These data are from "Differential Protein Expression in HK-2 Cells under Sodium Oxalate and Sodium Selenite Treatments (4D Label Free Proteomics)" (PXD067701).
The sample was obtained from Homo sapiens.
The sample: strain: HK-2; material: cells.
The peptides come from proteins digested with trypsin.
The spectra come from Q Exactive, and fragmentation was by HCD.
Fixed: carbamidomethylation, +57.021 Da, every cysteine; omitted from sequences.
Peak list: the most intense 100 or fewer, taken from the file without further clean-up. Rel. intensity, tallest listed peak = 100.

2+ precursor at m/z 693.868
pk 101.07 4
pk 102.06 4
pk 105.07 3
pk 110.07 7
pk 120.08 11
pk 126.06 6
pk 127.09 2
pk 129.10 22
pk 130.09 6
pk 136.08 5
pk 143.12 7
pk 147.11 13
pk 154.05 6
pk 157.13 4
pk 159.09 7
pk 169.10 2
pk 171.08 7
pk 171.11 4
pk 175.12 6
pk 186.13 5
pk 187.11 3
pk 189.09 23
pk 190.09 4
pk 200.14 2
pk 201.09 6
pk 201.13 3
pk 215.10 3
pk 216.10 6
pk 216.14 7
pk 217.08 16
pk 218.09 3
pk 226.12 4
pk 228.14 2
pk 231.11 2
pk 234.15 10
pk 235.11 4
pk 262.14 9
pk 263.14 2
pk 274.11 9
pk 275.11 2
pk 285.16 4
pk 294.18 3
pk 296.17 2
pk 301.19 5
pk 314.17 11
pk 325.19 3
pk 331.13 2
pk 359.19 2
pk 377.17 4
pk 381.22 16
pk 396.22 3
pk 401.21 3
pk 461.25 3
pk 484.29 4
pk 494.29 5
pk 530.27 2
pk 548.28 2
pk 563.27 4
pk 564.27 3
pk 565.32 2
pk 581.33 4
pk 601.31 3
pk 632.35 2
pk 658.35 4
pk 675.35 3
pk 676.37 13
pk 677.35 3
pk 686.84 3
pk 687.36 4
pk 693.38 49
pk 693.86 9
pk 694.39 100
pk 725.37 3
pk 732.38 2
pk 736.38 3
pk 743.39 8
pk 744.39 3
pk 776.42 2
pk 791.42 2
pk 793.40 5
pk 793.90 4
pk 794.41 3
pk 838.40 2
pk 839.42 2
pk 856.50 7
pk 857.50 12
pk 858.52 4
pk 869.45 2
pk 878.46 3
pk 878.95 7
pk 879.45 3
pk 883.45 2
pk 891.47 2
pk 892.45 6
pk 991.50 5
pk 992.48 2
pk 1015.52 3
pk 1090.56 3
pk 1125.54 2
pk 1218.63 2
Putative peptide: APGAVVCVESEIR
Probability: 0.65
Assignments: 102.06 is immonium E, 169.10 is b2, 175.12 is y1, 226.12 is b3, 396.22 is b5, 601.31 is y11-NH3^2+, 658.35 is y12^2+, 693.86 is prec^2+, 732.38 is y6, 736.38 is b8-H2O, 883.45 is b9, 991.50 is y8, 1090.56 is y9, 1218.63 is y11